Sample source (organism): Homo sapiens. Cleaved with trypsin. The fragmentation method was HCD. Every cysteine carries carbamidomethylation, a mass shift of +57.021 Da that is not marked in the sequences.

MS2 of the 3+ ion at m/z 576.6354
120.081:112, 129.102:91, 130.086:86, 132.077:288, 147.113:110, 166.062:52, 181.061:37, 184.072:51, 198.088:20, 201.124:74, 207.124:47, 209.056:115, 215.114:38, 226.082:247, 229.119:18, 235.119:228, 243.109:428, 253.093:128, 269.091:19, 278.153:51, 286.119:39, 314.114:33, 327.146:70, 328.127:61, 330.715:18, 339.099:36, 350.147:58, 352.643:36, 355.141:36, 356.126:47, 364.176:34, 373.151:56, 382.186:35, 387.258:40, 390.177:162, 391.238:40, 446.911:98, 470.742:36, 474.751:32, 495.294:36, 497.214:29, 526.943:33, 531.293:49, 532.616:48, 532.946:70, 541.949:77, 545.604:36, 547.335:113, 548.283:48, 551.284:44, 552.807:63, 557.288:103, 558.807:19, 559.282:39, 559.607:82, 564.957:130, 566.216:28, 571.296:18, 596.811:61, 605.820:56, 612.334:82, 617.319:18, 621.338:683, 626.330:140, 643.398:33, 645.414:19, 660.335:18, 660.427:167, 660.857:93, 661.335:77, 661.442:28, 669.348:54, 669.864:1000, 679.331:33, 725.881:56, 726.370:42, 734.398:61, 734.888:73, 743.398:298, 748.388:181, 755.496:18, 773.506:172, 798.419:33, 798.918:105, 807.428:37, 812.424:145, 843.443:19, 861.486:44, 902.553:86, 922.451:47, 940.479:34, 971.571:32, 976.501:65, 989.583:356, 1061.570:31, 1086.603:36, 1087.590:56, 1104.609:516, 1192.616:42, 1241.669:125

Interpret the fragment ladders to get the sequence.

Precursor at m/z 576.6354 and 3+, hence neutral mass 1726.884 Da.

For the y series, read from the C-terminus and start from water plus a proton (19.018):
y1 147.113: +128.095 = K
y2 278.153: +131.040 = M
y3 391.238: +113.085 = L/I
y4 547.335: +156.097 = R
y5 660.427: +113.092 = L/I
y6 773.506: +113.079 = L/I
y7 902.553: +129.047 = E
y8 989.583: +87.030 = S
y9 1104.609: +115.026 = D
y10 1241.669: +137.060 = H
Subtract the last y ion from the whole peptide (MH+): 486.22 = residues not identified by this step

Series: b; read from: N-terminus; start: a proton (1.007):
b2 243.109: +242.102 = a gap consistent with N + Q
b3 390.177: +147.068 = F

b 390.177 plus y 1241.669 differs from the neutral mass plus two protons by 97.05 = P

Putting the steps together: <gap 242.102>FPHDSELLRLMK. This is not a full sequence. I and L are not distinguished.

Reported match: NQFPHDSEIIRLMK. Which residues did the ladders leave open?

242.102 Da is NQ, whose residues add up to 242.102.
Peptide mass: 1726.882 Da (calculated).

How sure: near certain, 99%
Annotated peaks: 669.864 is y11^2, 621.338 is y10^2, 1104.609 is y9, 243.109 is b2, 989.583 is y8, 743.398 is y12^2, 226.082 is b2-17, 235.119 is int PH, 773.506 is y6, 660.427 is y5, 390.177 is b3, 253.093 is int HD, 1241.669 is y10, 547.335 is y4, 120.081 is immonium F, 147.113 is y1, 798.918 is y13-17^2, 446.911 is y11^3, 660.857 is y11-18^2, 129.102 is y1-18, 902.553 is y7, 130.086 is y1-17, 612.334 is y10-18^2, 734.888 is y12-17^2, 552.807 is y9^2, 734.398 is y12-18^2, 350.147 is int PHD, 373.151 is b3-17, 1087.590 is y9-17, 725.881 is b12^2, 278.153 is y2, 207.124 is int PH-28, 391.238 is y3, 387.258 is y6^2, 215.114 is a2, 807.428 is y13^2, 495.294 is y8^2, 1086.603 is y9-18, 382.186 is int FPH, 798.419 is y13-18^2, 643.398 is y5-17, 971.571 is y8-18, 497.214 is int FPHD, 660.335 is b11-18^2, 330.715 is y5^2